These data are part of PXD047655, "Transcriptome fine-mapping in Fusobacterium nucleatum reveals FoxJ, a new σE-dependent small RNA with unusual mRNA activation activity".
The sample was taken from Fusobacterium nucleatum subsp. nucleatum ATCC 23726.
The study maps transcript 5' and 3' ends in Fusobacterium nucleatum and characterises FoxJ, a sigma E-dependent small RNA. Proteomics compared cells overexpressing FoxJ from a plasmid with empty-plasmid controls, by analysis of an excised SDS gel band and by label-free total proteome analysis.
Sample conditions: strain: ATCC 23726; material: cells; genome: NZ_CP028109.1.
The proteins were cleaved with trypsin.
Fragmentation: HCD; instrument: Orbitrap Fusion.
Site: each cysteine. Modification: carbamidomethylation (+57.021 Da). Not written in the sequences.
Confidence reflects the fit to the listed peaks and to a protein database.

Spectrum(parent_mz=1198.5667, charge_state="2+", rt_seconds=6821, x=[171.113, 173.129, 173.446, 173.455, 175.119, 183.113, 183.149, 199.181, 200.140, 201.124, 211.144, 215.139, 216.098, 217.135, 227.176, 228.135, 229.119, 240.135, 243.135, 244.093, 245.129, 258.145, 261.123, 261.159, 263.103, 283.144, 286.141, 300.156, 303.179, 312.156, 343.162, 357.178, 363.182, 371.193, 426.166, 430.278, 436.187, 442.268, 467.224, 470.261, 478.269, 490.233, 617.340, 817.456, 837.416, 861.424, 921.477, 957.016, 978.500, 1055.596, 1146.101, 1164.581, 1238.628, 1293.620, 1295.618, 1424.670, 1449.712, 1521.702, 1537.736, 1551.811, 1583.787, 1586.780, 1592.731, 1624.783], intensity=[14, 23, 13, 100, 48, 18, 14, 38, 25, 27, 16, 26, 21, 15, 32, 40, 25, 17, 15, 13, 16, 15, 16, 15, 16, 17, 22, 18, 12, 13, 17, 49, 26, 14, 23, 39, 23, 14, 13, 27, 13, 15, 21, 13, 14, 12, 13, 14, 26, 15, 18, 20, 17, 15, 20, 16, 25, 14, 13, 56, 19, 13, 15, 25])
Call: LDSVGYHSLEMWGGATFDAALR - probable
Modified residues: none | Formula: C107H158N28O33S | Calculated mass: 2395.1267 Da | Bonds covered: 10 of 21 | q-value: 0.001 | Source protein: HMGL-like protein (oadA, D5RB19) | Species: Fusobacterium nucleatum | Observed mass: 2395.119 Da | Stretches of unproven order: L1-D2, S3-H7, G14-D18, A19-L21
What each peak is:
175.119 → y1
430.278 → y4
201.124 → a2
978.500 → y10
1624.783 → y15
229.119 → b2
1295.618 → y12
1164.581 → y11
1424.670 → y13
921.477 → y9
1537.736 → y14